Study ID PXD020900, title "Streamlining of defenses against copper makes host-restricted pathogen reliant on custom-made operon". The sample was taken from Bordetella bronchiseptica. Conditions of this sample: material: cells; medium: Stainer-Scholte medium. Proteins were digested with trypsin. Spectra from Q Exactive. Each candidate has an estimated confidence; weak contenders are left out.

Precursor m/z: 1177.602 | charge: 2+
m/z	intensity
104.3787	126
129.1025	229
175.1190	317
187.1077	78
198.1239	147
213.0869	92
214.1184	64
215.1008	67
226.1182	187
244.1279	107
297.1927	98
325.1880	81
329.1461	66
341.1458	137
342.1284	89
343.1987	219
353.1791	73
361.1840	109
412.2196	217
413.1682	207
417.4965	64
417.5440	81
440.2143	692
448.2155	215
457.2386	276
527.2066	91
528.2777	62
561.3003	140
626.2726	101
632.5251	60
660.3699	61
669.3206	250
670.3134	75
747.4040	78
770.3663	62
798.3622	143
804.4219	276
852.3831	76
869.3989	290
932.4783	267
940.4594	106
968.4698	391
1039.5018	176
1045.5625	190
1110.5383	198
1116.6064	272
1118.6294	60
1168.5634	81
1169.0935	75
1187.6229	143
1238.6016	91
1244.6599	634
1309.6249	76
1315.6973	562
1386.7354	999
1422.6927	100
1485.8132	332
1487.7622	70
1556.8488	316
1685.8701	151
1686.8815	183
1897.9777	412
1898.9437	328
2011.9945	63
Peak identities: 175.1190 y1; 361.1840 y3; 448.2155 y4; 561.3003 y5; 660.3699 y6; 747.4040 y7; 804.4219 y8; 932.4783 y9; 1045.5625 y10; 1116.6064 y11; 1187.6229 y12; 1244.6599 y13; 1315.6973 y14; 1386.7354 y15; 1485.8132 y16; 1556.8488 y17; 1685.8701 y18; 1897.9777 y20; 2011.9945 y21; 244.1279 b2; 343.1987 b3; 457.2386 b4; 669.3206 b6; 798.3622 b7; 869.3989 b8; 968.4698 b9; 1039.5018 b10; 1110.5383 b11; 1238.6016 b13; 1309.6249 b14; 226.1182 b2-H2O; 325.1880 b3-H2O; 440.2143 b4-NH3; 852.3831 b8-NH3; 770.3663 a7; 1169.0935 prec-NH3 2+; 187.1077 int(SV); 213.0869 int(PD); 214.1184 int(VN); 215.1008 int(DV); 329.1461 int(DVN); 342.1284 int(PDE); 413.1682 int(PDEA); 1686.8815 y18 isotope
Peptide: KDVNPDEAVAAGAAIQGSVLSGER - 0.99
Formula: C98H164N30O37
Backbone bonds with an ion: 20 of 23
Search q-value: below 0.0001
Protein: Chaperone protein DnaK (dnaK, Q7WGI4)
Residues: 364-387
Protein's organism: Bordetella bronchiseptica
Observed mass: 2353.189 Da
Stretches of unproven order: K1-D2, P5-D6, G22-E23